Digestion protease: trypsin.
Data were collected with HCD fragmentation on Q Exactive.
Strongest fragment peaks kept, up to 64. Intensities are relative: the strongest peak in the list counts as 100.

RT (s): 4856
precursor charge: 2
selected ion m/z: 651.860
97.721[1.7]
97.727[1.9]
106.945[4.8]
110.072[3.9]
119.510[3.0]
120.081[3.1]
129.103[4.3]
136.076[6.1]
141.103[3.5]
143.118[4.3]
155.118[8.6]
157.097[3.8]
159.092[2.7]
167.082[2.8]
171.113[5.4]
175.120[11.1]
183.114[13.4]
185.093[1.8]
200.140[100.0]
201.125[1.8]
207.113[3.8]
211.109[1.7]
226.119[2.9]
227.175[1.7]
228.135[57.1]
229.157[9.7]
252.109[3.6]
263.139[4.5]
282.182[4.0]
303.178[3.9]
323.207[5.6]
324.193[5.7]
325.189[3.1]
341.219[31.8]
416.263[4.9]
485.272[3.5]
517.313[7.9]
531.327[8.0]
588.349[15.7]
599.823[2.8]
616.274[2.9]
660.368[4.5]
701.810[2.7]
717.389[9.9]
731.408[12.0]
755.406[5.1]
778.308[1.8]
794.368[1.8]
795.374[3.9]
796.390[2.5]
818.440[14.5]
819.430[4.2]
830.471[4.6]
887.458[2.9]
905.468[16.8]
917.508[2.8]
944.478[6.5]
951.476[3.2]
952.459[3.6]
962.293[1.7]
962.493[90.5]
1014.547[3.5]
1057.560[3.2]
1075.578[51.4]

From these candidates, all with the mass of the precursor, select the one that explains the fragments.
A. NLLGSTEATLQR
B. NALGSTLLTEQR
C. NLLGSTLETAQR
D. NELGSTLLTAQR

The answer is A. Matched b and y ion counts: 14 for A, 2 for B, 10 for C and 3 for D.

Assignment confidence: 99%
Annotated peaks:
m/z 143.118: int(LG-CO)
m/z 171.113: int(LG)
m/z 175.120: y1
m/z 200.140: a2
m/z 211.109: b2-NH3
m/z 227.175: int(LL)
m/z 228.135: b2
m/z 303.178: y2
m/z 323.207: b3-H2O
m/z 324.193: b3-NH3
m/z 341.219: b3
m/z 416.263: y3
m/z 485.272: b5
m/z 517.313: y4
m/z 588.349: y5
m/z 717.389: y6
m/z 818.440: y7
m/z 887.458: b9
m/z 905.468: y8
m/z 944.478: y9-H2O
m/z 962.493: y9
m/z 1057.560: y10-H2O
m/z 1075.578: y10